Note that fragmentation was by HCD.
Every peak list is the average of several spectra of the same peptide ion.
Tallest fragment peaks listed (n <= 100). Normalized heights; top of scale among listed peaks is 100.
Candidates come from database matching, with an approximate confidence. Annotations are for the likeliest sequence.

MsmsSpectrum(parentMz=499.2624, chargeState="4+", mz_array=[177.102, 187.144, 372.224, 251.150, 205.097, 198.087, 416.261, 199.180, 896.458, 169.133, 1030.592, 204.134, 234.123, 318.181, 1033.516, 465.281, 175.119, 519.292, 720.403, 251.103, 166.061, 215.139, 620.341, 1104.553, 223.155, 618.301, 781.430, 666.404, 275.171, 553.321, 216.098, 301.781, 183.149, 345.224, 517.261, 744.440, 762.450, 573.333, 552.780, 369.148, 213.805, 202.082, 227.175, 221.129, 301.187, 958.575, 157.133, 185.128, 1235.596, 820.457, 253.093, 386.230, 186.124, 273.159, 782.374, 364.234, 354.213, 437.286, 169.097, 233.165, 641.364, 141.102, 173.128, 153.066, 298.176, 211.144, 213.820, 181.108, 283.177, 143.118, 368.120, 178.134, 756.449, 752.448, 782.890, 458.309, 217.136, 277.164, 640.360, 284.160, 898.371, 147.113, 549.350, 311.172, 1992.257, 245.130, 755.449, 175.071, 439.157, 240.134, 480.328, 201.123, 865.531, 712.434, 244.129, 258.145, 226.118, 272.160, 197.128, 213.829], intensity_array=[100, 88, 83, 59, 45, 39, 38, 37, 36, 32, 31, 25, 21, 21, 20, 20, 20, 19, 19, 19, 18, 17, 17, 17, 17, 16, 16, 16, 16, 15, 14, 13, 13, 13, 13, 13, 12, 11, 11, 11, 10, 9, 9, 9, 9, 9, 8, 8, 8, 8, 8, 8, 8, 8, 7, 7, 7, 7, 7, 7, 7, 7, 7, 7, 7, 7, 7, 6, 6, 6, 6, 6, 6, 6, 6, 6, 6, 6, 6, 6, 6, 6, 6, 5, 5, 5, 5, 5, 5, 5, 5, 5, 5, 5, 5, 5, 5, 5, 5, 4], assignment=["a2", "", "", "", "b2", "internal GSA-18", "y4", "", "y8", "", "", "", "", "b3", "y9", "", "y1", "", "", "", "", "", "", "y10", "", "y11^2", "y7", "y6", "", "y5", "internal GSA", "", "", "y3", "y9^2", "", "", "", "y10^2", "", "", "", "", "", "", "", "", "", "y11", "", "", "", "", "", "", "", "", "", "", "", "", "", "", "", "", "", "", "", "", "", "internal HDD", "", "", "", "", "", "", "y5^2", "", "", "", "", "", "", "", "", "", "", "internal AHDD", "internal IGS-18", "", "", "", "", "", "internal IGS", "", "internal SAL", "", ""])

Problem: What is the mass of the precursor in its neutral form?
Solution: 1993.020 Da = 4 × (m/z − 1.00728).

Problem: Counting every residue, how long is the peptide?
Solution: Number of residues: 19.

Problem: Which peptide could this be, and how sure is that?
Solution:
* GFLIGSALMAHDDLHAAVR [high, 99%]